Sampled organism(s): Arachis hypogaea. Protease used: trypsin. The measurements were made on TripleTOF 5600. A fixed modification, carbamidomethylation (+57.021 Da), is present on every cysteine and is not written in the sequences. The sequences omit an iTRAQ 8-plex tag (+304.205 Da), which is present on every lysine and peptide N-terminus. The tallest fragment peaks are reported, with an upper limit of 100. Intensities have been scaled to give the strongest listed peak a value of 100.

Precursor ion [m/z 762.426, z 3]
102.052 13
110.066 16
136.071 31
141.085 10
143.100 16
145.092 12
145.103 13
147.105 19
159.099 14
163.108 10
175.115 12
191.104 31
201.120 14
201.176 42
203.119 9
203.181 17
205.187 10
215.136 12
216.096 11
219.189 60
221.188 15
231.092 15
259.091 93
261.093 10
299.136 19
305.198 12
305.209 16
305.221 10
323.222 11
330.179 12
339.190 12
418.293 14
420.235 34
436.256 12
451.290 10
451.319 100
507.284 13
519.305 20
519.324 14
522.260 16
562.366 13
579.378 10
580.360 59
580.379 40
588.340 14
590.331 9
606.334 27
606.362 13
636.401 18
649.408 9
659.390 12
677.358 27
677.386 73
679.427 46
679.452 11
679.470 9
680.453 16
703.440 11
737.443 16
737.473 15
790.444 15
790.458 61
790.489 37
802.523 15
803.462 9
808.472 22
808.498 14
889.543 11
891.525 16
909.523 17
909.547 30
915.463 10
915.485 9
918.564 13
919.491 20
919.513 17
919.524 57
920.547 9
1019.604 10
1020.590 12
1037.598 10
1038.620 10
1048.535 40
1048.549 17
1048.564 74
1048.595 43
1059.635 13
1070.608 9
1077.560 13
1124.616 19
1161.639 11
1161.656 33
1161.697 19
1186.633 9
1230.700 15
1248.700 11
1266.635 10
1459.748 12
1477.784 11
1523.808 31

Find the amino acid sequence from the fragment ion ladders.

Neutral precursor mass: 2284.256 Da, from m/z 762.426 at charge 3+.

Start at 19.018 (water plus a proton) and follow the y series from the C-terminus:
y1 451.319: +432.301 = K(+304.21)
y2 580.360: +129.041 = E
y3 679.427: +99.067 = V
y4 808.472: +129.045 = E
y5 909.523: +101.051 = T
y6 1037.598: +128.075 = Q
y7 1124.616: +87.018 = S
From the last y ion up to MH+: 1160.65 = a gap (residues unknown)

b ladder from the N-terminus, baseline proton = 1.007:
b1 420.235: +419.228 = D with the terminal +304.21
b2 519.305: +99.070 = V
b3 606.334: +87.029 = S
b4 677.386: +71.052 = A
b5 790.458: +113.072 = L/I
b6 919.513: +129.055 = E
b7 1048.549: +129.036 = E
b8 1161.639: +113.090 = L/I
b(n) 1477.784: +316.145 = a gap consistent with C(+57.02) + R

Sequence matched: DVSAIEELSQTEVEK (theoretical mass 2284.226 Da). The masses do not tell L from I, so that choice is not read from the ladders.

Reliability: 99%
Peaks accounted for: 420.235 [b_1] | 451.319 [y_1] | 519.305 [b_2] | 580.360 [y_2] | 588.340 [b_3-H2O] | 606.334 [b_3] | 677.386 [b_4] | 679.427 [y_3] | 790.458 [b_5] | 808.472 [y_4] | 891.525 [y_5-H2O] | 909.523 [y_5] | 919.513 [b_6] | 1037.598 [y_6] | 1048.549 [b_7] | 1124.616 [y_7] | 1161.639 [b_8] | 1459.748 [b_11-H2O] | 1477.784 [b_11]